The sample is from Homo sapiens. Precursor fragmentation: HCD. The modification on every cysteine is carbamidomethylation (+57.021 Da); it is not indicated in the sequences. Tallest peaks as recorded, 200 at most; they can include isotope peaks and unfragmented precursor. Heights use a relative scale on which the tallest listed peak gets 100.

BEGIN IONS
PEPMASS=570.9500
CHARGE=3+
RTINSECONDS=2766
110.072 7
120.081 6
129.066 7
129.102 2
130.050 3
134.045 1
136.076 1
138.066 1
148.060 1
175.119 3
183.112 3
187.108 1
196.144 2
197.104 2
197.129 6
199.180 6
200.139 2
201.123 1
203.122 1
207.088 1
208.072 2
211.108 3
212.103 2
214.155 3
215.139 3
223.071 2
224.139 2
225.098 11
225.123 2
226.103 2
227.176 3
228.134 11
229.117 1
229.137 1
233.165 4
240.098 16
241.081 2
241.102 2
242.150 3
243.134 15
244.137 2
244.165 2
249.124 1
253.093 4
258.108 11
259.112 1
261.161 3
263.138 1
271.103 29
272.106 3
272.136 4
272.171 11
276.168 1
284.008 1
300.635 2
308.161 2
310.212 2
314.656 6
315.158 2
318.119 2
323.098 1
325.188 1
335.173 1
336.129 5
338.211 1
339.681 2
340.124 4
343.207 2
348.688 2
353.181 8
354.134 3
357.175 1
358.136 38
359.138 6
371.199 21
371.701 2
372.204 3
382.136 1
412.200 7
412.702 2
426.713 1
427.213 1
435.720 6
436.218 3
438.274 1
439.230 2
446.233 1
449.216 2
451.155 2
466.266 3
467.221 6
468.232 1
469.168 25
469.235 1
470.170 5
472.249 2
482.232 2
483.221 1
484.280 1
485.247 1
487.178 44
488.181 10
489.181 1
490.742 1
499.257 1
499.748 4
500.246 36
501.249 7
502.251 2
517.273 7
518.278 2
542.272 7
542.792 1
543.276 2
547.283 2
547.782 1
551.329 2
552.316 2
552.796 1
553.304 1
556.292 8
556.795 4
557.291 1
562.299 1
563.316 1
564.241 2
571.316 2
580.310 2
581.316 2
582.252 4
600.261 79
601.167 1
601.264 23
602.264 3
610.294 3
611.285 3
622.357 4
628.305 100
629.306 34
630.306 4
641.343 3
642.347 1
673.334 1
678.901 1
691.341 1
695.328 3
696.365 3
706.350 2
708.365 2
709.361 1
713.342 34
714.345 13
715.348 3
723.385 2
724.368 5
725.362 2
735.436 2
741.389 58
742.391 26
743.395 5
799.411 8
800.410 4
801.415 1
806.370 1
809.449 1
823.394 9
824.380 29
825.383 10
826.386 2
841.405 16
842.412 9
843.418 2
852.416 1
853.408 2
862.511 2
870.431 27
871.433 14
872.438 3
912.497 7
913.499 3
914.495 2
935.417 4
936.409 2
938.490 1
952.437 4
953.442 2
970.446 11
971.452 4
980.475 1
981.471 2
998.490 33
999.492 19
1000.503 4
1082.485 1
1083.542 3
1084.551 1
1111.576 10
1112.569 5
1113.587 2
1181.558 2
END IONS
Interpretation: RDVEQLEQLIESHD
Assignment confidence: secure, 99%
Chemical formula: C71H115N21O28; Monoisotopic mass: 1709.8220 Da; Share of listed intensity explained: 78%; Protein match: Ubiquitin-like modifier-activating enzyme ATG7 (ATG7, O95352); Protein's organism: Homo sapiens; Neutral mass: 1709.828 Da; Residues the ladder does not order: R1-D2, V3-E4
Matched peaks:
628.31	b5
600.26	y5
741.39	b6
487.18	y4
358.14	y3
500.25	b4
629.31	b5 isotope
713.34	y6
998.49	b8
824.38	y7-NH3
271.10	y2
870.43	b7
742.39	b6 isotope
469.17	y4-H2O
601.26	y5 isotope
999.49	b8 isotope
240.10	EQ-H2O internal
841.41	y7
243.13	LE internal
871.43	b7 isotope
714.35	y6 isotope
225.10	SH internal
970.45	y8
258.11	EQ internal
1111.58	b9
488.18	y4 isotope
825.38	y7-NH3 isotope
842.41	y7 isotope
823.39	y7-H2O
556.29	b9²⁺
501.25	b4 isotope
542.27	y9²⁺
110.07	imm H
412.20	y7-H2O²⁺
435.72	b7²⁺
199.18	LI-CO internal
314.66	b5²⁺
359.14	y3 isotope
470.17	y4-H2O isotope
743.40	b6 2nd isotope
724.37	b6-NH3
630.31	b5 2nd isotope
499.75	b8²⁺
253.09	y2-H2O
340.12	y3-H2O
1000.50	b8 2nd isotope
952.44	y8-H2O
556.80	b9²⁺ isotope
971.45	y8 isotope
582.25	y5-H2O
272.14	b2
602.26	y5 2nd isotope
242.15	QL internal
215.14	LE-CO internal
272.11	y2 isotope
610.29	b5-H2O
211.11	VE-H2O internal
227.18	LI internal
214.16	QL-CO internal
436.22	b7²⁺ isotope
872.44	b7 2nd isotope
715.35	y6 2nd isotope
723.39	b6-H2O
225.12	LE-H2O internal
412.70	y7-H2O²⁺ isotope
953.44	y8-H2O isotope
826.39	y7-NH3 2nd isotope
244.14	LE internal isotope
300.64	y5²⁺
981.47	b8-NH3
843.42	y7 2nd isotope
482.23	b4-H2O
315.16	b5²⁺ isotope
343.21	a3
241.10	EQ-H2O internal isotope
472.25	a4
547.28	b9-H2O²⁺
226.10	SH internal isotope
197.10	SH-CO internal
502.25	b4 2nd isotope
853.41	b7-NH3
547.78	b9-H2O²⁺ isotope
201.12	VE-CO internal
134.05	y1
229.12	VE internal
490.74	b8-H2O²⁺
852.42	b7-H2O
207.09	SH-H2O internal
483.22	b4-NH3
259.11	EQ internal isotope
980.48	b8-H2O
489.18	y4 2nd isotope
484.28	LEQL internal
426.71	b7-H2O²⁺
357.18	y6²⁺